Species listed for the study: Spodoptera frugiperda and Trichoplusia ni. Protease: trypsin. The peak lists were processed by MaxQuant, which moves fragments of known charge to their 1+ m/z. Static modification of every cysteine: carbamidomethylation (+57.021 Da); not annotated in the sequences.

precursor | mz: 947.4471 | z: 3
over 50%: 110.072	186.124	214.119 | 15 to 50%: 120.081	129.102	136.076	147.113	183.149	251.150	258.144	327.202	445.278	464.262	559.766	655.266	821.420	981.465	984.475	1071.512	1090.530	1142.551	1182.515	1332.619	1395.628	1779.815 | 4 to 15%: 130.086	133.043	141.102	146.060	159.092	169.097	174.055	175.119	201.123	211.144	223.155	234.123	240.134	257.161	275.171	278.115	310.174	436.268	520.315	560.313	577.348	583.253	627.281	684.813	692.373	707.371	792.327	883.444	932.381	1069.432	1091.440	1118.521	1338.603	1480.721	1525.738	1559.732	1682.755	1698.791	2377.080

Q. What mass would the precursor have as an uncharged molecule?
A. M = (m/z − 1.00728) × 3 = 2839.319 Da.

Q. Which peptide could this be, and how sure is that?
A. NVLHLDSSDHYGGLW[Trp->Kynurenin]ASYNFDGLQK (highly likely)

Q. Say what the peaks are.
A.
y1 147.113
y2 275.171
y4 445.278
y6 707.371
y7 821.420
y8 984.475
y9 1071.512
y10 1142.551
y11 1332.619
y21 2377.080
b2 214.119
b3 327.202
b4 464.262
b5 577.348
b6 692.373
b9 981.465
b10 1118.521
b10 2+ 559.766
b12 1338.603
b13 1395.628
b15 1698.791
y1-H2O 129.102
y1-NH3 130.086
y2-H2O 257.161
y2-NH3 258.144
b3-NH3 310.174
a2 186.124
a4 436.268
a10 1090.530
int. LH-CO 223.155
int. LH 251.150
int. YN 278.115
Imm-H 110.072
Imm-F 120.081
Imm-Y 136.076
Imm-W 159.092